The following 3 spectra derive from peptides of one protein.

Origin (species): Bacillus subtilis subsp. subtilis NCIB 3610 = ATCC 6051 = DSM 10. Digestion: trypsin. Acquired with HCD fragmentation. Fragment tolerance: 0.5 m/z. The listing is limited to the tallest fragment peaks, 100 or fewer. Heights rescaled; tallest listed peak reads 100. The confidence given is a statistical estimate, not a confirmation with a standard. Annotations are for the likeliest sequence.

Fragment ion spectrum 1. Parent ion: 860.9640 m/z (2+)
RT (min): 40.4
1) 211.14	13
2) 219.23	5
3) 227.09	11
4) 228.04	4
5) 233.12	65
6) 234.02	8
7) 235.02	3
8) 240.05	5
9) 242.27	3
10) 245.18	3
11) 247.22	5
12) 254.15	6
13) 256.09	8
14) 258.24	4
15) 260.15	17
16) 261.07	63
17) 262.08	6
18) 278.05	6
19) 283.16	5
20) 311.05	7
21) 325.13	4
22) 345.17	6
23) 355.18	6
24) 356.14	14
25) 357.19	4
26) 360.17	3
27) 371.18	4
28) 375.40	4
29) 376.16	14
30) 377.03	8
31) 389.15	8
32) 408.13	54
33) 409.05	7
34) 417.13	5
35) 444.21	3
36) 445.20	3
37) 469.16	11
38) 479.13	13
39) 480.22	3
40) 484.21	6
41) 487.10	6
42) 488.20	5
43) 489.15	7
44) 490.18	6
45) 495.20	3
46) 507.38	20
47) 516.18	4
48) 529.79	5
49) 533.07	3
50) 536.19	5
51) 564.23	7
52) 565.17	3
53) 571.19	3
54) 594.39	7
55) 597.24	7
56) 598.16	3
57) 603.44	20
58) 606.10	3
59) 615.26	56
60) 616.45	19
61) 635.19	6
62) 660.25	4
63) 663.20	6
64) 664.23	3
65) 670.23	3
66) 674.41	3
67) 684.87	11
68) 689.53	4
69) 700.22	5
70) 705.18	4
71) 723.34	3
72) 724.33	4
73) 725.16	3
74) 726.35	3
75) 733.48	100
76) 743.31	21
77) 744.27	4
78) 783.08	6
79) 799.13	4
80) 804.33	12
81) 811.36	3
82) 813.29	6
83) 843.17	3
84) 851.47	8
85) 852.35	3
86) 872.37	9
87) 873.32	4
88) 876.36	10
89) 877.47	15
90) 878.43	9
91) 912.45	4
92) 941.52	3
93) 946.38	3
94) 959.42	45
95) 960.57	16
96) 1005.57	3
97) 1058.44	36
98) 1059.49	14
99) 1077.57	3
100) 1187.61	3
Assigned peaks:
256.09	b3
260.15	y2
325.13	a4
371.18	y3-H2O
389.15	y3
516.18	b5
597.24	y5-H2O
603.44	y10++
615.26	y5
616.45	y5 isotope
635.19	a6
663.20	b6
664.23	b6 isotope
684.87	y11++
733.48	y12++
743.31	y6
872.37	y7
873.32	y7 isotope
959.42	y8
960.57	y8 isotope
1058.44	y9
1059.49	y9 isotope
1187.61	y10-H2O
Suggested sequence: VGVPYFVSEKPEELK (99%)

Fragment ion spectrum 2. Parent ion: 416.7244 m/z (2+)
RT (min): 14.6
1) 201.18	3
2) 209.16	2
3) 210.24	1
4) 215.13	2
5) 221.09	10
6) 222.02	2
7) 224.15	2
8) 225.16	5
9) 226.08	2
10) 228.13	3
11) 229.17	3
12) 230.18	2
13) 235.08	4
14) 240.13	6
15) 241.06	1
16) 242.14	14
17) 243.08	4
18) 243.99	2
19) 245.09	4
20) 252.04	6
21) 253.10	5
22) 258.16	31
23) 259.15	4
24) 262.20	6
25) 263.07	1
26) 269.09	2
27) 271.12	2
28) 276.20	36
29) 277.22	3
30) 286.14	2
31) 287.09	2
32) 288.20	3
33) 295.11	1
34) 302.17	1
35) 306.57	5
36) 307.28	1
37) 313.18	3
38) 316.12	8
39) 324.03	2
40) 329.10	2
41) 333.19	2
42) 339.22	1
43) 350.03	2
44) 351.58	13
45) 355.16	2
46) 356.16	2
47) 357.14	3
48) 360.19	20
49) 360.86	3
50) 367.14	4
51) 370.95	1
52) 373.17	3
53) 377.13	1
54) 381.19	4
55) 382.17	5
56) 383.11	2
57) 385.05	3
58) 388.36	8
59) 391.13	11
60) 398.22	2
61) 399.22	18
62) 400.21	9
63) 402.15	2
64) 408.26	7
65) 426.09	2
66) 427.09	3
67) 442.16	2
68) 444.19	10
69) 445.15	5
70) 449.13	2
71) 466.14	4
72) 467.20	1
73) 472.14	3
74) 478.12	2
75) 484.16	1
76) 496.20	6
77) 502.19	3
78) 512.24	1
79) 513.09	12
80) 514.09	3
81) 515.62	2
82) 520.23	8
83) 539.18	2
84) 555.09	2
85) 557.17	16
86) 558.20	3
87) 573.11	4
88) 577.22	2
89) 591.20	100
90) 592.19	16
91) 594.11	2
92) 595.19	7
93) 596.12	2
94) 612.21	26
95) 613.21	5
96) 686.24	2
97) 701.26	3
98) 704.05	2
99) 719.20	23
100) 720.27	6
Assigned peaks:
225.16	b2-NH3
242.14	b2
258.16	y2-H2O
276.20	y2
313.18	b3
360.19	y6++
373.17	y3-H2O
391.13	y3
502.19	y4-H2O
520.23	y4
557.17	b5
558.20	b5 isotope
591.20	y5
592.19	y5 isotope
701.26	y6-H2O
719.20	y6
720.27	y6 isotope
Suggested sequence: LKAEDEK (99%)

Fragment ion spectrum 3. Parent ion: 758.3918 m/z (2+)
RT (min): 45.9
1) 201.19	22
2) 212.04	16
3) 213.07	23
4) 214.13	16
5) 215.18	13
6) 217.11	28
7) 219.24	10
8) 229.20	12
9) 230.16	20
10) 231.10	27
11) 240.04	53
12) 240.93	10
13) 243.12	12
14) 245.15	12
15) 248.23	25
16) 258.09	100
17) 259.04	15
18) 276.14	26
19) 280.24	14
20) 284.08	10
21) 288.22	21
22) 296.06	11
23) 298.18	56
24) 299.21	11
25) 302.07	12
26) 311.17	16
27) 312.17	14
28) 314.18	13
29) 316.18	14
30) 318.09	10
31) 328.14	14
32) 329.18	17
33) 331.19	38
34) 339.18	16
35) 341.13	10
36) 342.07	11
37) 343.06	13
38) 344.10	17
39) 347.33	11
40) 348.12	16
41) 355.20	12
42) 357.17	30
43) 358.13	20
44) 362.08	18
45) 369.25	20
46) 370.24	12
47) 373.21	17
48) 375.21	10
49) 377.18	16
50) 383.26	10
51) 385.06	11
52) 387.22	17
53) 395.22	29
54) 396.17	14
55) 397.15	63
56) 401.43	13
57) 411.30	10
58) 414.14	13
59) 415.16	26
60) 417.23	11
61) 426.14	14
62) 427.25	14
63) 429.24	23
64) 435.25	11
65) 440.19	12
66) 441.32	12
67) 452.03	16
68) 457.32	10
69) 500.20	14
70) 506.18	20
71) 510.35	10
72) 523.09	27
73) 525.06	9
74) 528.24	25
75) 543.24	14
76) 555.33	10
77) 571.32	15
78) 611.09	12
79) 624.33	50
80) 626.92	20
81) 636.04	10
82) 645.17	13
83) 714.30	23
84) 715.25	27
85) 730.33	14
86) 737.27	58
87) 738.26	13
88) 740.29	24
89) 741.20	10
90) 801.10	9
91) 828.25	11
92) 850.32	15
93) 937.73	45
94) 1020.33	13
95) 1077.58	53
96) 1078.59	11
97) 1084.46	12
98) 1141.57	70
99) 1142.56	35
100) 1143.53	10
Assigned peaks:
230.16	y2-H2O
231.10	y2-NH3
248.23	y2
258.09	b3-H2O
276.14	b3
357.17	b4-H2O
375.21	b4
377.18	y3-H2O
395.22	y3
414.14	b5-H2O
571.32	y10++
624.33	y5
737.27	y6
738.26	y6 isotope
937.73	y8
1141.57	y10
1142.56	y10 isotope
Suggested sequence: SSTVGM(ox)SILTQFTK (99%)

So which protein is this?
Imidazole glycerol phosphate synthase subunit HisH (hisH, O34565).

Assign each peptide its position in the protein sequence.
VGVPYFVSEKPEELK (22-36), LKAEDEK (108-114), SSTVGMSILTQFTK (190-203).

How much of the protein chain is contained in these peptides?
They cover 17% of the protein, 36 of its 212 residues.